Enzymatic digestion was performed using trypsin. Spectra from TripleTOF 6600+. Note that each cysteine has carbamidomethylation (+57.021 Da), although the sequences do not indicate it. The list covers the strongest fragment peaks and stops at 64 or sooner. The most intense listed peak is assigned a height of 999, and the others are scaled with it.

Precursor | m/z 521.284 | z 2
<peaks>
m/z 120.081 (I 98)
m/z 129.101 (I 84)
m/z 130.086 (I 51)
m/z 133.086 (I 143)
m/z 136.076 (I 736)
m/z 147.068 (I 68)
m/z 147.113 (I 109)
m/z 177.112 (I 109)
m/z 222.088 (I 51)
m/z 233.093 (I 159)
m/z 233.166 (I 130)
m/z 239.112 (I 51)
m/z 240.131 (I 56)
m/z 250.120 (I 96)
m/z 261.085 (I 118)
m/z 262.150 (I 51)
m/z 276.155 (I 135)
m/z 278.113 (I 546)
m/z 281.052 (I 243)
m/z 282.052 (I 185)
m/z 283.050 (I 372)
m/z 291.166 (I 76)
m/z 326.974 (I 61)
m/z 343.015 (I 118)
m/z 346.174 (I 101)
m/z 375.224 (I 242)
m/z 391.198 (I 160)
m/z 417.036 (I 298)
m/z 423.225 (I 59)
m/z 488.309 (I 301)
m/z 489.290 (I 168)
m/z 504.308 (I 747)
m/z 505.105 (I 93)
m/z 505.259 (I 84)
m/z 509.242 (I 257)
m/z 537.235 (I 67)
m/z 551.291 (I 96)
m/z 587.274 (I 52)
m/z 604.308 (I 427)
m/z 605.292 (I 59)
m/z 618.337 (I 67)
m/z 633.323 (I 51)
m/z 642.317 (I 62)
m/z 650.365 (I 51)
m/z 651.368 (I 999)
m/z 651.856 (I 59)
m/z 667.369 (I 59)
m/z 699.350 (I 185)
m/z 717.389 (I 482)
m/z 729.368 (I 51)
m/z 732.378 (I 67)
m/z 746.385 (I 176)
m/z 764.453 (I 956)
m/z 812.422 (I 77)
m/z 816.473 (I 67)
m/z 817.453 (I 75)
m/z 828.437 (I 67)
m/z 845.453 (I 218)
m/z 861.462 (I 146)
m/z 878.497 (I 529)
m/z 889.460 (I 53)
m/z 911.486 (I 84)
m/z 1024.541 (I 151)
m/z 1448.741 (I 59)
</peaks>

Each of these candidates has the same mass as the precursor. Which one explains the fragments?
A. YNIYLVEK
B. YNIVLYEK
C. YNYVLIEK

Option A. Matched b and y ion counts: 9 for A, 7 for B and 5 for C.

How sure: 99%
Identified fragments:
m/z 129.101: y1-18
m/z 130.086: y1-17
m/z 136.076: imm Y
m/z 147.113: y1
m/z 250.120: a2
m/z 261.085: b2-17
m/z 276.155: y2
m/z 278.113: b2
m/z 375.224: y3
m/z 391.198: b3
m/z 488.309: y4
m/z 537.235: b4-17
m/z 651.368: y5
m/z 764.453: y6
m/z 861.462: y7-17
m/z 878.497: y7